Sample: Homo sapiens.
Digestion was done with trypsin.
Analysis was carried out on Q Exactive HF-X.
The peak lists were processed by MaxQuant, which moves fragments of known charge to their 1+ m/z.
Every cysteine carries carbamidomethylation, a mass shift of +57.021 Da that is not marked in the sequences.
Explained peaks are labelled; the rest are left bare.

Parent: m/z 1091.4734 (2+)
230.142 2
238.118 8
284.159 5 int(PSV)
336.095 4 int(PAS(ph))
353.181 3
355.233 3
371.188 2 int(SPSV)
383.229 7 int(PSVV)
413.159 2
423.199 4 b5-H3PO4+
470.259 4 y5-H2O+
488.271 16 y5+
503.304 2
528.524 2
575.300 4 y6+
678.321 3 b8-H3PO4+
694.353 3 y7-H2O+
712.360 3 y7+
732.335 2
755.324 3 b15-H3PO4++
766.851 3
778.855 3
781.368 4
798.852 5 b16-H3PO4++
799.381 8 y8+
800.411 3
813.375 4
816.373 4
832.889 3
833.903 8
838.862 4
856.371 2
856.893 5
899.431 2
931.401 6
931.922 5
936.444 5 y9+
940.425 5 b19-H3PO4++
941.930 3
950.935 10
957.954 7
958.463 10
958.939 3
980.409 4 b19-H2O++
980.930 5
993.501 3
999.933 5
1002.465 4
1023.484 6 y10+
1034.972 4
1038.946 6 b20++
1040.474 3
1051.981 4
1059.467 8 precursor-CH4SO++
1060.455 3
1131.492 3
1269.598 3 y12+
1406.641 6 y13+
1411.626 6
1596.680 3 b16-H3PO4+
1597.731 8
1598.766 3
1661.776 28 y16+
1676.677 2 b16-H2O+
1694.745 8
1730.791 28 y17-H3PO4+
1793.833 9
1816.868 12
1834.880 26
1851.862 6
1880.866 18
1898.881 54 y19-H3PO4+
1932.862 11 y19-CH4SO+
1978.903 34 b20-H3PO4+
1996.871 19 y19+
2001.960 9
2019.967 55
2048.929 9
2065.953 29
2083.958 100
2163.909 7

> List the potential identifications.
GQPAS(ph)PSAHM(ox)VSHSHSPSVVS
Confidence: 98%
Not ruled out: n/a